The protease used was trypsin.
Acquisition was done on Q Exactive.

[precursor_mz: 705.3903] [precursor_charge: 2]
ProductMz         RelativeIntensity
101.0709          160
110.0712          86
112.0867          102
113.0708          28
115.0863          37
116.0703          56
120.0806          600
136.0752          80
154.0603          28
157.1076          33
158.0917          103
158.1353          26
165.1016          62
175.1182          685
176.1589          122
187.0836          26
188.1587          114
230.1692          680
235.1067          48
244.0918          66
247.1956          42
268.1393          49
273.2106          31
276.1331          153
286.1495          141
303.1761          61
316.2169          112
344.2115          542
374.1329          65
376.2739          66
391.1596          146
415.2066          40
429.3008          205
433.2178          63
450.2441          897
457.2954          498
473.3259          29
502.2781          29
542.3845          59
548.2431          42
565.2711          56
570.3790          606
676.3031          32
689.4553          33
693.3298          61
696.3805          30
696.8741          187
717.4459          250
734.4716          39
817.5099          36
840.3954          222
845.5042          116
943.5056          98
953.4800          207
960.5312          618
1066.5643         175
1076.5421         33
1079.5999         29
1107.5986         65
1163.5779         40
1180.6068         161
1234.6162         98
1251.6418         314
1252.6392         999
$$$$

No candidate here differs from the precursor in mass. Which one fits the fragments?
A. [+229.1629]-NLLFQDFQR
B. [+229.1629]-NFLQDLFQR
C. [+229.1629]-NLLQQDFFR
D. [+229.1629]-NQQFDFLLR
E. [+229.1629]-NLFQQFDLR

It is A, [+229.1629]-NLLFQDFQR.

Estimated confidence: 0.99
What each peak is:
imm. Q: 101.0709
imm. R-NH3: 112.0867
imm. F: 120.0806
y1-H2O: 157.1076
y1-NH3: 158.0917
y1: 175.1182
cleaved tag: 230.1692
internal QD: 244.0918
internal FQ: 276.1331
y2-NH3: 286.1495
y2: 303.1761
a1: 316.2169
b1: 344.2115
internal FQD: 391.1596
a2: 429.3008
y3-NH3: 433.2178
y3: 450.2441
b2: 457.2954
a3: 542.3845
y4-NH3: 548.2431
y4: 565.2711
b3: 570.3790
y5-NH3: 676.3031
a4: 689.4553
y5: 693.3298
prec-H2O++: 696.3805
prec-NH3++: 696.8741
b4: 717.4459
a5: 817.5099
y6: 840.3954
b5: 845.5042
b6-NH3: 943.5056
y7: 953.4800
b6: 960.5312
y8: 1066.5643
a7: 1079.5999
b7: 1107.5986